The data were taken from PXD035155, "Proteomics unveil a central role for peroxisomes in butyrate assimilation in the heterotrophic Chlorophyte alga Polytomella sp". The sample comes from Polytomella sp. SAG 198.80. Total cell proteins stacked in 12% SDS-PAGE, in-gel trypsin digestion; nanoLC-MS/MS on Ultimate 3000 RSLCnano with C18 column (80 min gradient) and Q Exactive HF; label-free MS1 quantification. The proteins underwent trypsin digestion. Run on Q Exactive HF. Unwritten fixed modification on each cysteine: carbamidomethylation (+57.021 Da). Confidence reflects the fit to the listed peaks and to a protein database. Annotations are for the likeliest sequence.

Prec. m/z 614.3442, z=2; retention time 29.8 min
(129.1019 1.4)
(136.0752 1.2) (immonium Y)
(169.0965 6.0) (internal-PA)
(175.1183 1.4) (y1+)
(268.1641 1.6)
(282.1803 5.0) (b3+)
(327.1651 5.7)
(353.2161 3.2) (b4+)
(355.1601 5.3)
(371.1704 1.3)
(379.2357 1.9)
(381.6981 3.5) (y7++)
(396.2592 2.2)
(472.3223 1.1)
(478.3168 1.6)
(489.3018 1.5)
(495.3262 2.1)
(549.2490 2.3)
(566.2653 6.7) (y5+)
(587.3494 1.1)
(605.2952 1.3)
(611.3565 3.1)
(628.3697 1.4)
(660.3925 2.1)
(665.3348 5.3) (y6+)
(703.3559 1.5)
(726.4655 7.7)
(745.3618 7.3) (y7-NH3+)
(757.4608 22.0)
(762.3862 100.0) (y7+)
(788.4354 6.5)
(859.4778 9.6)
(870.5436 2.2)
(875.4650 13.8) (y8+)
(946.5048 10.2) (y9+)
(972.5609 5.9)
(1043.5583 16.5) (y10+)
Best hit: ALPALPVGGNYR, probability 99%
Modified residues: none | Elemental formula: C56H90N16O15 | Theoretical neutral mass: 1226.6772 Da | Precursor error: -2.7 ppm | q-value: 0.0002 | Protein: glucose-1-phosphate adenylyltransferase (PPAR00522_LOCUS6179, A0A6U0V060) | Residues whose order the peaks leave open: A1-L2, G8-Y11